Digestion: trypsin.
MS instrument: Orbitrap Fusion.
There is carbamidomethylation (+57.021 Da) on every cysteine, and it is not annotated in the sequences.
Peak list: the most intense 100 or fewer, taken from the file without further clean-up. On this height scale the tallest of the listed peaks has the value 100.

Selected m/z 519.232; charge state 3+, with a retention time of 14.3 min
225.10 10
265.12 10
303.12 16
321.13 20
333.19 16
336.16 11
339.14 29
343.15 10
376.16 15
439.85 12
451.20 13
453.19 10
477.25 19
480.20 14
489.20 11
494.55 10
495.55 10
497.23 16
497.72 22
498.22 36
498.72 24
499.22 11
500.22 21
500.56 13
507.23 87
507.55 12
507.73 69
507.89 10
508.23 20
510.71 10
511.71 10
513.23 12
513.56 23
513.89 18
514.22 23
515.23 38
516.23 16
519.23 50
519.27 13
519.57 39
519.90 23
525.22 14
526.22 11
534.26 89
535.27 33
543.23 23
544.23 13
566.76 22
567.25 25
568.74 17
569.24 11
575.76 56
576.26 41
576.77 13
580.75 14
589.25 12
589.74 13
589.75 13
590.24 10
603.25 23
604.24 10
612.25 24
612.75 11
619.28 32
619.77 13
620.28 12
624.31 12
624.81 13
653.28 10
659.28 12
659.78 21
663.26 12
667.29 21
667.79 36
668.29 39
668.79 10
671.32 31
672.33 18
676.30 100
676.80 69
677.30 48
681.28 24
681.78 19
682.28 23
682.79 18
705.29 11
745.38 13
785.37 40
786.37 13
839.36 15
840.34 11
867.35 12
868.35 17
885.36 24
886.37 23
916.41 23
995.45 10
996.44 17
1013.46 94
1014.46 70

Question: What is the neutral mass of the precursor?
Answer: That works out to 1554.674 Da: (m/z − 1.00728) × 3.

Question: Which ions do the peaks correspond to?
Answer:
y2 +WK: 333.19
y4 +GS: 477.25
y5 +G: 534.26
y6 +H: 671.32
y6^2+: 336.16
y7 +N: 785.37
y8 +M: 916.41
y9 +P: 1013.46
y9^2+: 507.23
y10^2+ +H: 575.76
y11^2+ +S: 619.28
y12^2+ +N: 676.30
y12^3+: 451.20
y13^3+ +F: 500.22
b5: 543.23
b8 +PMN: 885.36
b9^2+ +H: 511.71
b11^2+ +GG: 568.74
b12^2+ +S: 612.25
b13^2+ +W: 705.29
y9-H2O: 995.45
y9-NH3: 996.44
y9-H2O^2+: 498.22
y10-H2O^2+: 566.76
y10-NH3^2+: 567.25
y12-H2O^2+: 667.29
y12-NH3^2+: 667.79
b5-H2O: 525.22
b8-H2O: 867.35
b12-H2O^2+: 603.25
a5: 515.23
prec-H2O^3+: 513.23
prec-NH3^3+: 513.56
prec^3+: 519.23
int. NSH-H2O: 321.13
int. NSH: 339.14
int. SHPM: 453.19
int. HPMN: 480.20
y9-H2O^2+ isotope: 498.72
y13^3+ isotope: 500.56
y9^2+ isotope: 507.73
y9^2+ 2nd isotope: 508.23
prec-NH3^3+ isotope: 513.89
a5 isotope: 516.23
prec^3+ isotope: 519.57
prec^3+ 2nd isotope: 519.90
y5 isotope: 535.27
b5 isotope: 544.23
b11^2+ isotope: 569.24
y10^2+ isotope: 576.26
b12^2+ isotope: 612.75
y11^2+ isotope: 619.77
y11^2+ 2nd isotope: 620.28
y12-NH3^2+ isotope: 668.29
y12-NH3^2+ 2nd isotope: 668.79
y6 isotope: 672.33
y12^2+ isotope: 676.80
y12^2+ 2nd isotope: 677.30
y7 isotope: 786.37
b8 isotope: 886.37
y9 isotope: 1014.46

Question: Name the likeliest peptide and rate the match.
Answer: GFNSHPMNHGGSWK
Match confidence: 0.99